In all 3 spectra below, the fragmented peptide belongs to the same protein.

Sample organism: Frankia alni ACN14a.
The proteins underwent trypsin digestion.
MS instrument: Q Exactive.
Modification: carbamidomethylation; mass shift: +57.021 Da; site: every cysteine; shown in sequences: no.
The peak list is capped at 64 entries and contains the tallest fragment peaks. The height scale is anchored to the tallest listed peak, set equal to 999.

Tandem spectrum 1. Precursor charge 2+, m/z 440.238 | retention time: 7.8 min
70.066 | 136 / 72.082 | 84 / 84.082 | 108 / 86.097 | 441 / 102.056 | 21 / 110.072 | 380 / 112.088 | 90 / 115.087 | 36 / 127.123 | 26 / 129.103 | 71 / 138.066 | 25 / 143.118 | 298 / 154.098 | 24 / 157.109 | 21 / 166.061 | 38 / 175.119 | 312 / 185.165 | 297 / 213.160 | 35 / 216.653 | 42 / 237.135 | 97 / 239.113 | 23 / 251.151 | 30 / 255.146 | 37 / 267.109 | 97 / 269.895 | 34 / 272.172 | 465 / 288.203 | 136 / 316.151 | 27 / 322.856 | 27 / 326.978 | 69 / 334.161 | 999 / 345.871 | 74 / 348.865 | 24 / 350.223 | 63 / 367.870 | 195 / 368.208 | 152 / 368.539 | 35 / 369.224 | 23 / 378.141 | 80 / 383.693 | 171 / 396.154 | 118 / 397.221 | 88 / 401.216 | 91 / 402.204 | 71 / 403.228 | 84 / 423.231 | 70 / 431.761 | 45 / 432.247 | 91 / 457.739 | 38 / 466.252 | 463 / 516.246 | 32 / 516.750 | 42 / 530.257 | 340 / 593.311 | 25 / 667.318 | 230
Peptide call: IVHEEPR [99%]
Assignments: imm(P) 70.066, imm(V) 72.082, imm(L/I) 86.097, imm(E) 102.056, imm(H) 110.072, imm(R-17) 112.088, y1-18 157.109, y1 175.119, a2 185.165, b2 213.160, int. VH 237.135, int. HE-28 239.113, y2-17 255.146, int. HE 267.109, y2 272.172, y5(2+) 334.161, b3 350.223, int. HEE-18 378.141, y6(2+) 383.693, int. HEE 396.154, y3 401.216, y4 530.257, y5 667.318

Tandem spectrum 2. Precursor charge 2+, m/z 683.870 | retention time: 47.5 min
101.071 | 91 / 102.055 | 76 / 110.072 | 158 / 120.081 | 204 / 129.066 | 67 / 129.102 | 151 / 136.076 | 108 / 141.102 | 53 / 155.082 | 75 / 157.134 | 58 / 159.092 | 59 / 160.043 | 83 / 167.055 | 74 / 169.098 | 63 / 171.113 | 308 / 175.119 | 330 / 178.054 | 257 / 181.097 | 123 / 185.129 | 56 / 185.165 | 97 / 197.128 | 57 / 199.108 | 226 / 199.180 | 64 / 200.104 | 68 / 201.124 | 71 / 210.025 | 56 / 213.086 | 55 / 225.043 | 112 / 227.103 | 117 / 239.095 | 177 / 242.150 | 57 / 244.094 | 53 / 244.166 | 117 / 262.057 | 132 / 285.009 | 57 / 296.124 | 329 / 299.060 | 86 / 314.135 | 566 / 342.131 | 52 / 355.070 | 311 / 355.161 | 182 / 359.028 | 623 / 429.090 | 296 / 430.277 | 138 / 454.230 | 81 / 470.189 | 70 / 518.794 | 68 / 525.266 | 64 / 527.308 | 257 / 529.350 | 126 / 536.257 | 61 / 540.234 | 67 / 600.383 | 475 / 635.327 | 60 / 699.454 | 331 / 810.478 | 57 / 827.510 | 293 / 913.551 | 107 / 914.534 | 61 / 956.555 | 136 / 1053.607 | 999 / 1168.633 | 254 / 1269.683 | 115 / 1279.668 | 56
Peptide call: PTDPEQVAVAALR [99%]
Assignments: imm(Q) 101.071, imm(E) 102.055, int. AL-28 157.134, a2 171.113, y1 175.119, b2-18 181.097, int. AL 185.129, b2 199.108, int. DP 213.086, int. PE 227.103, int. AVA 242.150, b3-18 296.124, b3 314.135, int. DPE 342.131, int. PEQ 355.161, y4 430.277, int. PEQV 454.230, int. DPEQ 470.189, y10-17(2+) 518.794, int. PEQVA 525.266, y10(2+) 527.308, y5 529.350, b5 540.234, y6 600.383, y7 699.454, y8-17 810.478, y8 827.510, y9 956.555, y10 1053.607, y11 1168.633, y12 1269.683

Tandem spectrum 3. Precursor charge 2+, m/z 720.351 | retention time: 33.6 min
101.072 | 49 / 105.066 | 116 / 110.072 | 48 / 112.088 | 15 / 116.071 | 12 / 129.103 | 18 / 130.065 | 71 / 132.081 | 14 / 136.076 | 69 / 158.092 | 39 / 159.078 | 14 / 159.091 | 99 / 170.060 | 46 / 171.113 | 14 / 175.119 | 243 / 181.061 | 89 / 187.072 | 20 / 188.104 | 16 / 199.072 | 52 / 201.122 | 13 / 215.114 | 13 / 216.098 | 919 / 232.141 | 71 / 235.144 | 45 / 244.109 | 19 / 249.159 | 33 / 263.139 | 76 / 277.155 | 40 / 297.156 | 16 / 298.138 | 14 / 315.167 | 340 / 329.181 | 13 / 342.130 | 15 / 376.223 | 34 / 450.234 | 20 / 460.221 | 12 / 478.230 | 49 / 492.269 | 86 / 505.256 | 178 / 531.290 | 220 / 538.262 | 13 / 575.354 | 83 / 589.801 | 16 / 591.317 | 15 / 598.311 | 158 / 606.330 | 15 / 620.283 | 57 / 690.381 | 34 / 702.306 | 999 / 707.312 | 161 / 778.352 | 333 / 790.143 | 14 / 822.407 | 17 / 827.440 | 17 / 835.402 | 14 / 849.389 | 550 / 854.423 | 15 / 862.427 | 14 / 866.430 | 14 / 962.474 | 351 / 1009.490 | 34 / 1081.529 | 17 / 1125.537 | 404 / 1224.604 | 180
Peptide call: SQVYLAASDCAVR [99%]
Assignments: imm(Q) 101.072, imm(R-17) 112.088, imm(Y) 136.076, y1-17 158.092, int. AS 159.078, int. AV 171.113, y1 175.119, a2 188.104, b2-17 199.072, b2 216.098, int. VY-28 235.144, int. YL-28 249.159, int. VY 263.139, int. YL 277.155, b3-18 297.156, b3-17 298.138, b3 315.167, int. VYL 376.223, a4 450.234, b4-18 460.221, b4 478.230, y4 505.256, b5 591.317, y5 620.283, y6 707.312, y7 778.352, y8 849.389, y9 962.474, y10 1125.537, y11 1224.604

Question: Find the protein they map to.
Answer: Serine-threonine protein kinase (AfsK-like) (FRAAL1820, Q0RPR0).

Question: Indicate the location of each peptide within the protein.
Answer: PTDPEQVAVAALR (2-14), IVHEEPR (232-238), SQVYLAASDCAVR (578-590).

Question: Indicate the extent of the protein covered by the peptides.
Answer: Residues covered: 33; residues in the protein: 595; coverage: 6%.